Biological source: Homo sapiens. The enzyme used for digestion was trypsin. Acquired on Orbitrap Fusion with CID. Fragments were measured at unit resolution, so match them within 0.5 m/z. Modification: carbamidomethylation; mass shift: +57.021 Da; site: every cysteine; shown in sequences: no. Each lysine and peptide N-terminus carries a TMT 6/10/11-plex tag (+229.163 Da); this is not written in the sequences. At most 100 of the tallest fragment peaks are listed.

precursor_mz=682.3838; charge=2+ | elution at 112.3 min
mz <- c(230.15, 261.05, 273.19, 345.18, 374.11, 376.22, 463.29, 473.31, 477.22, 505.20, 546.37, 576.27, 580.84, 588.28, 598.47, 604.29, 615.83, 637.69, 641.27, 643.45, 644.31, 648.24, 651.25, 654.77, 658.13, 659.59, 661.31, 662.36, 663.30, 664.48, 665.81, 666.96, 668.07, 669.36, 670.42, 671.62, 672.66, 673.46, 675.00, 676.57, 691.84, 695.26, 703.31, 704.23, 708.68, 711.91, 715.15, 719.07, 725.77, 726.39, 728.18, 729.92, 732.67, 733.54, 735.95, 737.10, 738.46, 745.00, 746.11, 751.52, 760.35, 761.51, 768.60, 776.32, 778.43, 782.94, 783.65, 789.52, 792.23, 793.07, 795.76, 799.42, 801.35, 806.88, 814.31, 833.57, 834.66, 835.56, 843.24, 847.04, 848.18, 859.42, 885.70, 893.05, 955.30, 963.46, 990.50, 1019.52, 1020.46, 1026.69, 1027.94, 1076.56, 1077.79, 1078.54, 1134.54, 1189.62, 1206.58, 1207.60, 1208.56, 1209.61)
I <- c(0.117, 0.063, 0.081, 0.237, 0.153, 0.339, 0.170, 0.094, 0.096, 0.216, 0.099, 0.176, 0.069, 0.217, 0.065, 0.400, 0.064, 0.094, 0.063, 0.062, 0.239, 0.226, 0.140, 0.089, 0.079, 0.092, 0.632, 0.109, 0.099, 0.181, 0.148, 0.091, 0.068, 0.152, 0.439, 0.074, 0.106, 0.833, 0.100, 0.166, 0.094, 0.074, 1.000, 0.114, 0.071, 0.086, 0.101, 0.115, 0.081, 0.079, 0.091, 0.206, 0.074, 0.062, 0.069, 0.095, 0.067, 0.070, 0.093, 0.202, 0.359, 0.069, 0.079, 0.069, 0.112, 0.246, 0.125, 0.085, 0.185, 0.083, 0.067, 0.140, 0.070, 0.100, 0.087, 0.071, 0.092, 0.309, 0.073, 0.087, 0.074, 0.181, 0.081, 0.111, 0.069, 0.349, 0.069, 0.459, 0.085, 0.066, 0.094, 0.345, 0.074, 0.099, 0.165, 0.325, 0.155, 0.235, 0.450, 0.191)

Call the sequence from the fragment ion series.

Precursor m/z 682.3838 at 2+ works out to 1362.753 Da neutral mass.

y ions in order from the C-terminus, measured from water plus a proton (19.018):
y(n) 661.31: +642.29 = a gap of unknown composition
y(n) 760.35: +99.04 = V
y(n) 859.42: +99.07 = V
y(n) 1019.52: +160.10 = C(+57.02)
The whole peptide (MH+) lies 344.24 above the last y ion, matching D with the terminal +229.16

In the b series, reading runs from the N-terminus and begins at a proton (1.007):
b1 345.18: +344.17 = D with the terminal +229.16
b2 505.20: +160.02 = C(+57.02)
b3 604.29: +99.09 = V
b4 703.31: +99.02 = V
b6 963.46: +260.15 = possibly E + M, or F + L/I, or L/I + M(+15.99), or P + Y
b7 1076.56: +113.10 = L/I
b8 1189.62: +113.06 = L/I
Step from the last b ion to MH+ less water: 156.13 = R

Partial sequence: DCVV{260.15}LLR. L = Leu or Ile.

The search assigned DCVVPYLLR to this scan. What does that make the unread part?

260.15 = PY (calculated 260.116)
The whole peptide comes to 1362.753 Da, against 1362.753 measured.

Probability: 99%
Interpreted peaks: 703.31 [b4+], 673.46 [prec-H2O++], 661.31 [y5+], 1019.52 [y8+], 604.29 [b3+], 760.35 [y6+], 963.46 [b6+], 1076.56 [b7+], 1189.62 [b8+], 644.31 [y5-NH3+], 345.18 [b1+], 505.20 [b2+], 859.42 [y7+], 576.27 [a3+], 704.23 [b4+ isotope], 662.36 [y5+ isotope], 477.22 [a2+], 1020.46 [y8+ isotope], 761.51 [y6+ isotope], 643.45 [y5-H2O+]